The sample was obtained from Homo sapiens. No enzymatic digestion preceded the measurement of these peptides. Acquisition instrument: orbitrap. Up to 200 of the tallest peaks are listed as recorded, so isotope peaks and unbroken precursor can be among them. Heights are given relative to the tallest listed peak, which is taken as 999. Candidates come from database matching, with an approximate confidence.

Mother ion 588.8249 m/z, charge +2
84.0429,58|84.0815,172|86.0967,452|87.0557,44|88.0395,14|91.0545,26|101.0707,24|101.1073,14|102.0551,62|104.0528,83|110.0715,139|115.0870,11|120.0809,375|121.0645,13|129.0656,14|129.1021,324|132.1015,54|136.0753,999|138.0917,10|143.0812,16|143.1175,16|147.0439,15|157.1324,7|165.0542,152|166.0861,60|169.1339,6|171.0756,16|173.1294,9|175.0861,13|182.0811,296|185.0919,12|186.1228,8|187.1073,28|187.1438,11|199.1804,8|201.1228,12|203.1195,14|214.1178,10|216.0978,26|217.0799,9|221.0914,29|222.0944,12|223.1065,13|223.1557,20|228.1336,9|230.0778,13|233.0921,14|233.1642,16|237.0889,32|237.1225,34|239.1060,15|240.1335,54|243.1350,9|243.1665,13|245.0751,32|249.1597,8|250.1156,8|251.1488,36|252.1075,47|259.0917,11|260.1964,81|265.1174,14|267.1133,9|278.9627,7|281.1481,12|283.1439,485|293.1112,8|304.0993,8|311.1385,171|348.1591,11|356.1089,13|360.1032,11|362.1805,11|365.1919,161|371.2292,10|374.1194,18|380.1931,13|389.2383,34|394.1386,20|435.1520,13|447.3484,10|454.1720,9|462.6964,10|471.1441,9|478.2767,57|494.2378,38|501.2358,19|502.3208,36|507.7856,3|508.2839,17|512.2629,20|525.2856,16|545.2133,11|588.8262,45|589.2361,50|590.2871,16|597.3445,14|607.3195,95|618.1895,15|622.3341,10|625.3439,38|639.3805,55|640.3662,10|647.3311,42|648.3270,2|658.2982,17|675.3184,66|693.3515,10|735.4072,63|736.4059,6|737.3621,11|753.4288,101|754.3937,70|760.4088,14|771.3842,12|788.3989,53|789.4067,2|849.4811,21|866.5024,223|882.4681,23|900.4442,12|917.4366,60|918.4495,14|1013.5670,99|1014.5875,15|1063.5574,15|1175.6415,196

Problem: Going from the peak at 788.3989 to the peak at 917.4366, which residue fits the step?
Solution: Delta = 129.0377; match: glutamate (E) (residue mass 129.0426).

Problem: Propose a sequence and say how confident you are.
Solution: YFLNHIEKI
Chance of being right: 0.99
Alternatives: -

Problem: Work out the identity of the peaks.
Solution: imm(Y) 136.0753 | a2 283.1439 | imm(L/I) 86.0967 | imm(F) 120.0809 | y7 866.5024 | imm(K-NH3) 84.0815 | b2 311.1385 | int. LNH 365.1919 | imm(H) 110.0715 | y6 753.4288 | y8 1013.5670 | y2 260.1964 | b5 675.3184 | y6-H2O 735.4072 | imm(E) 102.0551 | b7 917.4366 | imm(E-H2O) 84.0429 | int. LNHI 478.2767 | y5 639.3805 | y1 132.1015 | b6 788.3989 | int. NH 252.1075 | precursor++ 588.8262 | imm(N) 87.0557 | a5 647.3311 | int. HI 251.1488 | y4 502.3208 | y3 389.2383 | y7-NH3 849.4811 | int. HI-CO 223.1557 | int. FLNH 512.2629 | b5-NH3 658.2982 | int. HIEK 508.2839 | imm(K) 101.1073 | a6 760.4088 | y2-NH3 243.1665 | int. HIE 380.1931 | b6-NH3 771.3842 | int. HIE-H2O 362.1805 | y3-H2O 371.2292 | int. LN 228.1336 | int. IE 243.1350 | y6-H2O 13C 736.4059 | b6 13C 789.4067

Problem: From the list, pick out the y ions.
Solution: y1, y2, y3, y4, y5, y6, y7 and y8.